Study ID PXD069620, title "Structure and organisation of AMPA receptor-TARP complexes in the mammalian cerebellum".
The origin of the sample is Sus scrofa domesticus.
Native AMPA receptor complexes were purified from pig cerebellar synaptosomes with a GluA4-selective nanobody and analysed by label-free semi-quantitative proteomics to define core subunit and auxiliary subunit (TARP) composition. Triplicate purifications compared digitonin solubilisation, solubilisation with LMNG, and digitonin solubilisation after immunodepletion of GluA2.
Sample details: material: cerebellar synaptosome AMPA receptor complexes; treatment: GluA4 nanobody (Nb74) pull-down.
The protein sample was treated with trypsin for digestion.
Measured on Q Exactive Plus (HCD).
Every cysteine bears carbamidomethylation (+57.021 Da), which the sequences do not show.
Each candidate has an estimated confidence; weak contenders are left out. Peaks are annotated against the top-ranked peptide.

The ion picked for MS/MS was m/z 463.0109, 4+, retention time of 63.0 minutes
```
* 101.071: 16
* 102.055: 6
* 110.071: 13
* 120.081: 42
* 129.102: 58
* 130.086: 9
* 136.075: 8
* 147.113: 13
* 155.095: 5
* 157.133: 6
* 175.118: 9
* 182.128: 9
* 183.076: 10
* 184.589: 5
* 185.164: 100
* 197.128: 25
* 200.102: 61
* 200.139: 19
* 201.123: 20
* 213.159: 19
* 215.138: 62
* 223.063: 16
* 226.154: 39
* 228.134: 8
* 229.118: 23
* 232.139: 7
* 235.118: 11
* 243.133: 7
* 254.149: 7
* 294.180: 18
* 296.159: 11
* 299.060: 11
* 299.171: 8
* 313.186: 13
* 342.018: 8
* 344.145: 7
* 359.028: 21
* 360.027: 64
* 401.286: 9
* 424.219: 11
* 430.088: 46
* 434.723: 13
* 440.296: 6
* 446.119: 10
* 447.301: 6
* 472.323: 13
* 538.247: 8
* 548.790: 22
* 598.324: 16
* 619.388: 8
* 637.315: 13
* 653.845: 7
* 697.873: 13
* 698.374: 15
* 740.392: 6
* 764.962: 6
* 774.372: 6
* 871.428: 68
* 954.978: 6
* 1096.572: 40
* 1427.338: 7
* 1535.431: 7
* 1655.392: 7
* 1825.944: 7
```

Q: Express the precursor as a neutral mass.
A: Neutral mass = 4 × (m/z − 1.00728) = 1848.014 Da.

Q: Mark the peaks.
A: 147.113: y1, 294.180: y2, 538.247: y4, 637.315: y5, 774.372: y6, 871.428: y7, 1096.572: y9, 548.790: y9++, 598.324: y10++, 697.873: y12++, 213.159: b2, 129.102: y1-H2O, 130.086: y1-NH3, 653.845: y11-NH3++, 185.164: a2, 299.171: int(AQV), 313.186: int(IAQ), 344.145: int(VDE), 101.071: imm(Q), 102.055: imm(E), 110.071: imm(H), 120.081: imm(F), 698.374: y12++ 13C

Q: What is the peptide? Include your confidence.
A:
  LVEIAQVPKPHVDEFK (confidence 99%)

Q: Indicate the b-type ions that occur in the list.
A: b2.

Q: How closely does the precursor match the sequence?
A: Calculated m/z: 463.0109; error: 0.0 ppm.

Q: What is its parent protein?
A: UTP--glucose-1-phosphate uridylyltransferase (UGP2, P79303), residues 304 to 319 (shared; other genes: 1).